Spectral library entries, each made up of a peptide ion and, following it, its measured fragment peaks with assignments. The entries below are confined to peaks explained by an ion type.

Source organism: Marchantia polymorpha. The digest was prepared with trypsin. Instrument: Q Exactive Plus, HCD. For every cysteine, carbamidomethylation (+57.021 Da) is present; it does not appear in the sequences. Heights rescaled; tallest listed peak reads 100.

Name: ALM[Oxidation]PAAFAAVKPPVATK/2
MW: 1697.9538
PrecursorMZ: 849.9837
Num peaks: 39
101.106 4 imm(K)
120.080 14 imm(F)
129.102 27 y1-H2O
130.086 7 y1-NH3
147.112 22 y1
157.133 8 a2
169.097 4 internal PA
185.128 28 b2
240.131 11 internal PAA
248.159 10 y2
261.128 6 internal LM[Oxidation]
268.164 7 b3-CH4SO
319.196 9 y3
332.162 35 b3
358.175 8 internal LM[Oxidation]P
458.234 7 internal PAAFA
500.257 11 b5
507.290 9 b6-CH4SO
529.277 10 internal PAAFAA
571.289 13 b6
594.360 10 y6-H2O
612.368 74 y6
684.403 100 y14^2+
718.353 9 b7
725.915 17 y15-CH4SO^2+
740.467 26 y7
757.914 17 y15^2+
814.465 8 y16^2+
817.985 47 prec-CH4SO^2+
839.526 15 y8
860.427 9 b9
895.494 6 b10-CH4SO
910.562 26 y9
959.495 10 b10
981.605 34 y10
1128.671 35 y11
1199.696 21 y12
1270.750 7 y13
1367.800 73 y14
Reliability: 99%

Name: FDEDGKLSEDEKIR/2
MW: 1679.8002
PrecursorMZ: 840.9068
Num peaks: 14
120.081 20 imm(F)
175.118 42 y1
263.102 26 b2
545.341 36 y4
587.827 37 y10^2+
645.340 41 y11^2+
660.365 26 y5
700.853 36 y12-H2O^2+
709.859 70 y12^2+
805.372 53 b7
831.905 81 prec-H2O^2+
876.442 100 y7
989.530 90 y8
1174.644 17 y10
Reliability: 99%

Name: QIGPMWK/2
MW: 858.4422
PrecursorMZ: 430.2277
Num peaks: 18
101.071 23 a1
129.102 100 y1-H2O
130.086 38 y1-NH3
147.113 71 y1
159.091 27 imm(W)
214.154 21 a2
224.138 9 b2-H2O
225.123 13 b2-NH3
242.150 10 b2
281.146 25 y4^2+
309.655 15 y5^2+
333.191 43 y2
379.198 12 b4-NH3
421.222 56 prec-H2O^2+
464.231 20 y3
509.253 18 b5-H2O
561.279 9 y4
618.306 46 y5
Reliability: 98%

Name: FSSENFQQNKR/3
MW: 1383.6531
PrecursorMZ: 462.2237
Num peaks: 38
101.071 2 imm(Q)
102.055 6 imm(E)
120.081 100 imm(F)
147.076 2 internal SS-CO
157.060 3 internal SS-H2O
158.092 1 y1-NH3
175.070 2 internal SS
175.119 11 y1
189.086 4 internal SE-CO
199.071 2 internal SE-H2O
207.112 14 a2
217.081 4 internal SE
217.098 1 b2-H2O
235.106 5 b2
244.092 1 internal EN
303.214 2 y2
331.124 2 internal SEN
410.723 4 y6^2+
417.255 4 y3
418.158 1 internal SSEN
459.229 2 y7-NH3^2+
467.745 8 y7^2+
523.260 3 y8-H2O^2+
523.754 2 y8-NH3^2+
528.288 1 y4-NH3
532.265 4 y8^2+
545.314 7 y4
566.773 1 y9-H2O^2+
567.273 3 y9-NH3^2+
575.782 16 y9^2+
610.291 2 y10-H2O^2+
610.787 3 y10-NH3^2+
619.298 18 y10^2+
656.345 2 y5-NH3
673.373 9 y5
820.445 6 y6
917.452 3 y7-NH3
934.481 6 y7
Reliability: 99%